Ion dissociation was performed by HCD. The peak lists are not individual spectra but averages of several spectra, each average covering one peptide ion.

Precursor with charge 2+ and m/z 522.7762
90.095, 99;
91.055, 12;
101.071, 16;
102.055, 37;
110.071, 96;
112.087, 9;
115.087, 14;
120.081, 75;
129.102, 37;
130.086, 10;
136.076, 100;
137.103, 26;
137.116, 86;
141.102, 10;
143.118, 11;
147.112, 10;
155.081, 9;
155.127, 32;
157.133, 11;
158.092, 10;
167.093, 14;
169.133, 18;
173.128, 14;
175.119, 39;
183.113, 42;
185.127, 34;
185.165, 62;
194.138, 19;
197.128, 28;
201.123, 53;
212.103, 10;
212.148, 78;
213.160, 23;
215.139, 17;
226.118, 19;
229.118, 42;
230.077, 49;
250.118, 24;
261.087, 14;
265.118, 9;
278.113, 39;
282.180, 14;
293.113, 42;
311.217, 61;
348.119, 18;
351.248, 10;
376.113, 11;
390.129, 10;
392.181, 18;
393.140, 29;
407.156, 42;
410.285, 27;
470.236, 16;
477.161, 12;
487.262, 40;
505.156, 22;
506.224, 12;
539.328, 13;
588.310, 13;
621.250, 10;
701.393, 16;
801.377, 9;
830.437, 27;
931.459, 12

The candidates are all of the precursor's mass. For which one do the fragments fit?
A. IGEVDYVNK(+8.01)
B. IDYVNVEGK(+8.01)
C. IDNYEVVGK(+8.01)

Answer: C
Number of matched b and y ions: 2 for A, 5 for B and 8 for C.

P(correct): 0.99
Assignments: 102.055 imm. E; 136.076 imm. Y; 137.116 y1-H2O; 155.127 y1; 194.138 y2-H2O; 201.123 a2; 212.148 y2; 229.118 b2; 311.217 y3; 392.181 int YEV; 393.140 int DNY; 407.156 int NYE; 410.285 y4; 506.224 b4; 539.328 y5; 931.459 y8